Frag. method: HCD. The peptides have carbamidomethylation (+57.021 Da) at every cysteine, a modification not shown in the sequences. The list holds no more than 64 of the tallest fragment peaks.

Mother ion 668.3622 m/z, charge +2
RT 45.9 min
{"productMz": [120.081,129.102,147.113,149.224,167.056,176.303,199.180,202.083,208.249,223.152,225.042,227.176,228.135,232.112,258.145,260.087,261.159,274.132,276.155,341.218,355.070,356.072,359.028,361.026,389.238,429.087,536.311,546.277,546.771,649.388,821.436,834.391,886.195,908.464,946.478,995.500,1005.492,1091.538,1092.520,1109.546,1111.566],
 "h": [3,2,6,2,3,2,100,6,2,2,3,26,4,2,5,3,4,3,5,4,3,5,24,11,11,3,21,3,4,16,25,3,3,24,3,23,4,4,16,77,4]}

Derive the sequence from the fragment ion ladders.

Precursor: m/z 668.3622; charge: 2+; neutral mass: 1334.710 Da.

y series, read from the C-terminus, beginning at water plus a proton (19.018):
y1 147.113: +128.095 = K
y2 276.155: +129.042 = E
y3 389.238: +113.083 = L/I
y4 536.311: +147.073 = F
y5 649.388: +113.077 = L/I
y7 821.436: +172.048 = a gap, perhaps D + G
y8 908.464: +87.028 = S
y9 995.500: +87.036 = S
y10 1109.546: +114.046 = N
Whole peptide (MH+) minus the last y ion: 226.17 = maybe L/I + L/I

Reading the b ions from the N-terminus, with a proton (1.007) as the start:
b2 227.176: +226.169 = maybe L/I + L/I
b3 341.218: +114.042 = N

Partial sequence: {226.169}NSS{172.048}LFLEK. Read L as L or I.

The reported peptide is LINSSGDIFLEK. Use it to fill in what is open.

- LI: calculated 226.168, observed 226.169
- GD: calculated 172.048, observed 172.048
Calculated mass 1334.708 Da; observed 1334.710 Da.

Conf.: 0.99
Identified fragments: immonium F 120.081, y1-18 129.102, y1 147.113, a2 199.180, int. NS 202.083, b2 227.176, int. IN 228.135, y2-18 258.145, int. SGD 260.087, int. IF 261.159, y2 276.155, b3 341.218, y3 389.238, y4 536.311, y10-18^2 546.277, y10-17^2 546.771, y5 649.388, y7 821.436, y8 908.464, y9 995.500, y10-18 1091.538, y10-17 1092.520, y10 1109.546